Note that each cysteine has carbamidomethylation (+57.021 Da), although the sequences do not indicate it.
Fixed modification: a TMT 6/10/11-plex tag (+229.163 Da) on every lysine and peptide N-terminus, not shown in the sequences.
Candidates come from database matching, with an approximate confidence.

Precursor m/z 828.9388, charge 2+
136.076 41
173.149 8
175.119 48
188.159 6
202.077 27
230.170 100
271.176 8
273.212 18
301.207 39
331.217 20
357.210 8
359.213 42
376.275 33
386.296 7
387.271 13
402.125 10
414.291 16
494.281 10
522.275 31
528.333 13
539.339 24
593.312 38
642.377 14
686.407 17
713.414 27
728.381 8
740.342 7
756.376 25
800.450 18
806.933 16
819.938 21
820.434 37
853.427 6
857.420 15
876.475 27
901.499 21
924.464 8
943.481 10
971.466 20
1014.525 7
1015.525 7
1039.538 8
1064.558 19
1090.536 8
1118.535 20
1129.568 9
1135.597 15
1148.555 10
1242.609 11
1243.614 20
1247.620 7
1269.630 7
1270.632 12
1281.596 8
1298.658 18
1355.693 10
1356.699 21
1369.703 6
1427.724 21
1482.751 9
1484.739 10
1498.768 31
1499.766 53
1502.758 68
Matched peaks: 136.076 [imm. Y], 230.170 [cleaved tag], 331.217 [a1], 359.213 [b1], 376.275 [y1], 494.281 [a2], 522.275 [b2], 539.339 [y2], 593.312 [b3], 686.407 [y3], 728.381 [a4], 756.376 [b4], 800.450 [y4], 819.938 [p-H2O²⁺], 820.434 [p-H2O²⁺ 13C], 857.420 [b5], 901.499 [y5], 971.466 [b6], 1064.558 [y6], 1090.536 [a7], 1118.535 [b7], 1135.597 [y7], 1281.596 [b8], 1298.658 [y8]
Likeliest peptide: EYAYTNFYK (0.99)
Formula: C74[13C]8H115N13[15N]2O21 | Theoretical neutral mass: 1655.8601 Da | Cleavage: one end was not made by the enzyme

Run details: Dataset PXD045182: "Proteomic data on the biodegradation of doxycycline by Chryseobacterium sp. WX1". Sample species: Chryseobacterium sp. P567. Sample details: strain: WX1; material: cells; time: 24 h; medium: doxycycline degradation medium. The sample was digested using trypsin. Measured on Orbitrap Exploris 480 (HCD).